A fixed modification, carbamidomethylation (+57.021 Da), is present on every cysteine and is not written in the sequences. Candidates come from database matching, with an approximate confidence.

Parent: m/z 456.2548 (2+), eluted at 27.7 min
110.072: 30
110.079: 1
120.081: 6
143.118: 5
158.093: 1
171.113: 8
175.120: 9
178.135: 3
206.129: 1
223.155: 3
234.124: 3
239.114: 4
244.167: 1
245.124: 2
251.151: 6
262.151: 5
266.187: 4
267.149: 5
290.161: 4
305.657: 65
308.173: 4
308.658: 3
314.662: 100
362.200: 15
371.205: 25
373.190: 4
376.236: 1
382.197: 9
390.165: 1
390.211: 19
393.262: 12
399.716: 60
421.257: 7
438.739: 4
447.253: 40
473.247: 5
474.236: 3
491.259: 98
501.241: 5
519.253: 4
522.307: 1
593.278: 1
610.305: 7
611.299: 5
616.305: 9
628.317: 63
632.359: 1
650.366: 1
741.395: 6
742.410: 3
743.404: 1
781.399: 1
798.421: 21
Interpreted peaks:
175.120: y1
262.151: y2
390.211: y3
491.259: y4
628.317: y5
314.662: y5^2
741.395: y6
371.205: y6^2
798.421: y7
399.716: y7^2
171.113: b2
421.257: b4
522.307: b5
650.366: b6
158.093: y1-NH3
245.124: y2-NH3
473.247: y4-H2O
474.236: y4-NH3
610.305: y5-H2O
305.657: y5-H2O^2
362.200: y6-H2O^2
781.399: y7-NH3
266.187: b3-H2O
632.359: b6-H2O
143.118: a2
393.262: a4
447.253: precursor-H2O^2
223.155: int(LH-CO)
239.114: int(HT)
251.151: int(LH)
308.173: int(GLH)
110.072: immonium H
Putative peptide: LGLHTQSR
Confidence: 0.99
Elemental formula: C38H66N14O12 | Calculated mass: 910.4985 Da | Mass error: -3.7 ppm | Share of listed intensity explained: 89% | Bond coverage: 7 of 7 | Taxon: Homo sapiens | Order not shown by the fragments: none

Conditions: The sample is from Homo sapiens. MS2 fragmentation method: HCD.